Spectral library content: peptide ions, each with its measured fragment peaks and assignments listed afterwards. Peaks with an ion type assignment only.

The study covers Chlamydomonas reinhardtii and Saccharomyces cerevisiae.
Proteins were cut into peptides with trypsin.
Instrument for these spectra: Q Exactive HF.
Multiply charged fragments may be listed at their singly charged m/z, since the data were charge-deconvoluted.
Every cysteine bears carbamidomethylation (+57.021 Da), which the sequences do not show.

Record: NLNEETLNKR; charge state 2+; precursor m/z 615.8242
• 86.097 -> I=54 (imm(L/I))
• 87.056 -> I=8 (a1)
• 102.056 -> I=9 (imm(E))
• 175.119 -> I=47 (y1)
• 200.139 -> I=100 (a2)
• 211.109 -> I=12 (b2-NH3)
• 228.135 -> I=36 (b2)
• 631.383 -> I=28 (y5)
• 760.435 -> I=26 (y6)
• 889.475 -> I=31 (y7)
• 986.487 -> I=17 (y8-NH3)
• 1003.515 -> I=88 (y8)
Certainty: firm

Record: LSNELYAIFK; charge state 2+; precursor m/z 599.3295
• 84.045 -> I=5 (imm(E-H2O))
• 84.081 -> I=7 (imm(K-NH3))
• 86.097 -> I=100 (imm(L/I))
• 87.056 -> I=9 (imm(N))
• 102.056 -> I=5 (imm(E))
• 120.081 -> I=18 (imm(F))
• 129.102 -> I=16 (y1-H2O)
• 130.087 -> I=6 (y1-NH3)
• 136.076 -> I=20 (imm(Y))
• 147.113 -> I=13 (y1)
• 173.129 -> I=19 (a2)
• 183.114 -> I=4 (b2-H2O)
• 201.124 -> I=21 (b2)
• 202.083 -> I=8 (internal-SN)
• 216.098 -> I=10 (internal-NE-CO)
• 226.084 -> I=4 (internal-NE-H2O)
• 244.093 -> I=34 (internal-NE)
• 294.182 -> I=19 (y2)
• 331.126 -> I=5 (internal-SNE)
• 348.192 -> I=9 (internal-LYA)
• 357.177 -> I=7 (internal-NEL)
• 407.264 -> I=9 (y3)
• 444.208 -> I=4 (b4)
• 478.303 -> I=11 (y4)
• 641.366 -> I=18 (y5)
• 754.451 -> I=13 (y6)
• 883.496 -> I=5 (y7)
• 997.537 -> I=9 (y8)
• 1084.566 -> I=5 (y9)
Certainty: firm

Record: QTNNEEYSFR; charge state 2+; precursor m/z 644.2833
• 101.071 -> I=34 (a1)
• 120.081 -> I=29 (imm(F))
• 136.076 -> I=35 (imm(Y))
• 158.094 -> I=14 (y1-NH3)
• 175.119 -> I=100 (y1)
• 202.120 -> I=14 (a2)
• 212.103 -> I=33 (b2-H2O)
• 213.088 -> I=20 (b2-NH3)
• 230.115 -> I=14 (b2)
• 322.186 -> I=29 (y2)
• 409.220 -> I=69 (y3)
• 441.176 -> I=13 (b4-NH3)
• 572.282 -> I=88 (y4)
• 683.315 -> I=13 (y5-H2O)
• 701.326 -> I=80 (y5)
• 812.363 -> I=13 (y6-H2O)
• 830.369 -> I=40 (y6)
• 944.413 -> I=34 (y7)
• 1058.450 -> I=43 (y8)
Certainty: firm

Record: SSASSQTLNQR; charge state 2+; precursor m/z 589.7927
• 84.045 -> I=27 (imm(Q-NH3))
• 86.097 -> I=100 (imm(L/I))
• 87.056 -> I=20 (imm(N))
• 101.071 -> I=24 (imm(Q))
• 147.077 -> I=98 (a2)
• 157.061 -> I=59 (b2-H2O)
• 175.071 -> I=79 (b2)
• 175.119 -> I=82 (y1)
• 228.097 -> I=87 (b3-H2O)
• 303.177 -> I=32 (y2)
• 415.220 -> I=31 (y7-NH3++)
• 417.221 -> I=53 (y3)
• 530.303 -> I=39 (y4)
• 631.357 -> I=93 (y5)
• 759.413 -> I=47 (y6)
• 846.455 -> I=80 (y7)
• 933.480 -> I=80 (y8)
Certainty: firm